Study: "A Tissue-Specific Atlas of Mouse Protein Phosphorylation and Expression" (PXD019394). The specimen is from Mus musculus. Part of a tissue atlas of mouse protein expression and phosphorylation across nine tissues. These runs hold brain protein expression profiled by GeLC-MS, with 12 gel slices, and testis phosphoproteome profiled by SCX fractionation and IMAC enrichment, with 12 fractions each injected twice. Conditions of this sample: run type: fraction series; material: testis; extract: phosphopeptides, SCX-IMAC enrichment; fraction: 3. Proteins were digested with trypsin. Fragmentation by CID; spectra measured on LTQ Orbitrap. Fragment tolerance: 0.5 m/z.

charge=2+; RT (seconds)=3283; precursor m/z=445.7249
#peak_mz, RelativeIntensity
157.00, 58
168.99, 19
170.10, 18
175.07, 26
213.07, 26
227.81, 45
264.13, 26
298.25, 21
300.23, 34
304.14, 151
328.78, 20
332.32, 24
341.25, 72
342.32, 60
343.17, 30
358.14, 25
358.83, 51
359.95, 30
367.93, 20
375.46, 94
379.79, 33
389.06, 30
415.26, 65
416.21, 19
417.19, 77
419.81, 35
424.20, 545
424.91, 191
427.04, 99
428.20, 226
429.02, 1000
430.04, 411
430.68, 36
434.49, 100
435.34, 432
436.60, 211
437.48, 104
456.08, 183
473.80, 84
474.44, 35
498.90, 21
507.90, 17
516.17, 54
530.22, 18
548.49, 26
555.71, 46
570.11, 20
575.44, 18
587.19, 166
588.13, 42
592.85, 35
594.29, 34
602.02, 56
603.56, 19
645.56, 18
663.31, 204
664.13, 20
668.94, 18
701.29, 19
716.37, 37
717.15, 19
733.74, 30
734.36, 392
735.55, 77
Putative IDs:
#1 [Carbamyl]-LADLMER (0.70)
#2 GVADMLER (0.20)
Neutral mass: 889.435 Da
Annotation for the leading candidate: y(1) (175.07), y(2) (304.14), y(3)-H2O (417.19), a(4) (428.20), y(3) (435.34), prec-H2O(2+) (436.60), b(4) (456.08), b(5) (587.19), b(5) isotope (588.13), y(5) (663.31), y(5) isotope (664.13), y(6) (734.36), y(6) isotope (735.55)